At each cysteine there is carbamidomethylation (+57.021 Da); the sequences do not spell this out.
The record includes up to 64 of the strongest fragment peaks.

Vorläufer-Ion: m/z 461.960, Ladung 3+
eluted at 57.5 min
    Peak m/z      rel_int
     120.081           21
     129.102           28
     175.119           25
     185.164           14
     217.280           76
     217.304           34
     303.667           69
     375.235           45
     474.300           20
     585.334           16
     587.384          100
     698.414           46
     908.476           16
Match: KQLTNLVLVVTR 99%
Formula: C62H114N18O17 | Explained intensity: 53% | Bond coverage: 6 of 11 | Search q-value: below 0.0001 | Protein's organism: Streptococcus mutans
Ions assigned:
y1: 175.119
y3: 375.235
y4: 474.300
y5: 587.384
b5: 585.334
b6: 698.414
b2-H2O^2: 120.081

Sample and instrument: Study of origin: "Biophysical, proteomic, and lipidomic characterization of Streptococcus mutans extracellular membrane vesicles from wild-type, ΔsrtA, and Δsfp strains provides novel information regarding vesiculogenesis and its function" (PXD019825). Organism(s): Streptococcus mutans serotype C. Sample conditions: material: cytoplasmic membrane; medium: Terleckyj defined medium; genotype: wild type. Proteolysis: trypsin. The peptides were measured on Q Exactive HF.